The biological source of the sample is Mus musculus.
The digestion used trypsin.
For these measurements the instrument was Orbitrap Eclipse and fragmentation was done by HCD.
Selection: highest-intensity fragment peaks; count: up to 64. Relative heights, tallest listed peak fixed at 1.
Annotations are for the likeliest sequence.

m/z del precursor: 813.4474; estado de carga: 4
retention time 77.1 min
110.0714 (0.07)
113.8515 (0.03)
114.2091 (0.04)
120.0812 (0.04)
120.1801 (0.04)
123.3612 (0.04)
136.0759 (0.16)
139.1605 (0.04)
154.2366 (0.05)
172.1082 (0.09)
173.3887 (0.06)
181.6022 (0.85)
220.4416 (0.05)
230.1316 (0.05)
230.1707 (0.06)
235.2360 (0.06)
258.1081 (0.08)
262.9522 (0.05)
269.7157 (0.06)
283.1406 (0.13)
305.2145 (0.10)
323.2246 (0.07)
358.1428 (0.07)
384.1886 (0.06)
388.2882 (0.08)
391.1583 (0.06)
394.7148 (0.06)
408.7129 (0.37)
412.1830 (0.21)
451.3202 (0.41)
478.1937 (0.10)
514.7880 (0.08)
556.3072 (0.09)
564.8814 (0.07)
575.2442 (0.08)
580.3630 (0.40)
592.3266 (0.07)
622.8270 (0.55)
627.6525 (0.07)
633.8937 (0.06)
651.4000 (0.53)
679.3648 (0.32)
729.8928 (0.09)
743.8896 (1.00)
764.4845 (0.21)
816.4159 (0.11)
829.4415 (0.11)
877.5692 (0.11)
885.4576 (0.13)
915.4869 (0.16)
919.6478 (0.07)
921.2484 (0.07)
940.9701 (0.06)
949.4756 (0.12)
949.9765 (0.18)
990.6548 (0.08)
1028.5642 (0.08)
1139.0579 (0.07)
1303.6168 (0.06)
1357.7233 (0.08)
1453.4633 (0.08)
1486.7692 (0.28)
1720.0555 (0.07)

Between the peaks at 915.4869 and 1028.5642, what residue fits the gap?
Subtraction gives 113.0773, which matches the residue mass of leucine or isoleucine (L/I) (113.0841).

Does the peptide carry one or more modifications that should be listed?
Yes; a TMTpro tag on the N-terminus and a TMTpro tag on K24.

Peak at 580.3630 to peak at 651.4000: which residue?
For a gap of 71.0370, the match is alanine (A), with residue mass 71.0371.

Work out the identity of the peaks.
110.0714 = Imm-H, 136.0759 = Imm-Y, 258.1081 = QE internal, 283.1406 = PGQ internal, 305.2145 = whole tag, 408.7129 = b5++, 412.1830 = EPGQ internal, 451.3202 = y1, 478.1937 = GQEY internal, 514.7880 = b7++, 556.3072 = b8-H2O++, 575.2442 = PGQEY internal, 580.3630 = y2, 592.3266 = b3, 622.8270 = b9++, 651.4000 = y3, 679.3648 = b4, 743.8896 = b11++, 764.4845 = y4, 816.4159 = b5, 877.5692 = y5, 915.4869 = b6, 940.9701 = b15-NH3++, 949.4756 = b15++, 949.9765 = b15++ isotope, 990.6548 = y6, 1028.5642 = b7, 1357.7233 = b10, 1486.7692 = b11

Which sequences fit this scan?
* (tmtpro)-DATSHVLTDLEPGQEYTVLLIAEK(tmtpro) (confidence 99%)

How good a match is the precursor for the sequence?
m/z calculated: 813.4480. Resulting error: -0.8 ppm.

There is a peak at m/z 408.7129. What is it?
What appears at m/z 408.7129 is b5++, namely the first 5 residues (DATSH), charge 2+.